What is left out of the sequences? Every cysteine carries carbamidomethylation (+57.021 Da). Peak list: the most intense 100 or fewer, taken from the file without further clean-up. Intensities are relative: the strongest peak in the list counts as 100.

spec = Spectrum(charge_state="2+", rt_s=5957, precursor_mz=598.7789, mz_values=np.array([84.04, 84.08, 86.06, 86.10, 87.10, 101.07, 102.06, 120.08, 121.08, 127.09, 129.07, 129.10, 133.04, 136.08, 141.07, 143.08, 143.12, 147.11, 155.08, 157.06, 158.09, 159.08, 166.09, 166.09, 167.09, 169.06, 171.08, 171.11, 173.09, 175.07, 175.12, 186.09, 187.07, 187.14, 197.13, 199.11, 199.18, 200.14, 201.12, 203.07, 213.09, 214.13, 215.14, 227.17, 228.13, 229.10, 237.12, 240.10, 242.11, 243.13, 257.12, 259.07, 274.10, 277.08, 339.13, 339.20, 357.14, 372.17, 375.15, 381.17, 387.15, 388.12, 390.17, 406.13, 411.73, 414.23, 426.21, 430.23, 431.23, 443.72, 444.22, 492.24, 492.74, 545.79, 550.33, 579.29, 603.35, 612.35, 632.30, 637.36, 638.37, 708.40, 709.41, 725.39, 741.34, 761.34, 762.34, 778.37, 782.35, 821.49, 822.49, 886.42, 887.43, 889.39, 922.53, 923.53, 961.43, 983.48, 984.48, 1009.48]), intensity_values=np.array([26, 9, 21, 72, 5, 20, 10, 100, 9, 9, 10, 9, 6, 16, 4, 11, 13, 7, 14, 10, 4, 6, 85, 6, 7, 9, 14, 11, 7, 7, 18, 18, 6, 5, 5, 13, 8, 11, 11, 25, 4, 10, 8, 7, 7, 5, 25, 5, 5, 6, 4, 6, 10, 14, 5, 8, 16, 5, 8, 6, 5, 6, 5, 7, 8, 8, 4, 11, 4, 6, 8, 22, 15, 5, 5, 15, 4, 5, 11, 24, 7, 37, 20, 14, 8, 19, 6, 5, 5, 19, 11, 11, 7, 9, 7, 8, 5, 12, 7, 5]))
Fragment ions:
84.04,imm. E-H2O
86.10,imm. L/I
87.10,imm. L/I+i
101.07,imm. Q
102.06,imm. E
120.08,imm. F
121.08,imm. F+i
166.09,y1
167.09,y1+i
199.18,a2
227.17,b2
237.12,y2
387.15,internal-EEQ
388.12,internal-EM(+15.99)E-H2O
390.17,internal-LEM(+15.99)
406.13,internal-EM(+15.99)E
632.30,b5
761.34,b6
762.34,b6+i
889.39,b7
Best candidate: LLEM(+15.99)EEQAAF
Assignment confidence: almost certain, 99%
Runners-up: n/a
Theoretical neutral mass: 1195.5431 Da
Precursor mass error: +0.1 ppm
Matched intensity: 36%
Cleavages seen: 6 of 9
Protein: Amine oxidase [copper-containing] 3 (AOC3, Q16853)
Taxon: Homo sapiens
Precursor neutral mass: 1195.543 Da
Peptide ends: one end was not made by the enzyme

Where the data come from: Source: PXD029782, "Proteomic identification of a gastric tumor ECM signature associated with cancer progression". Species sampled: Homo sapiens. The peptides result from digestion with trypsin. Data were collected with HCD fragmentation on Q Exactive.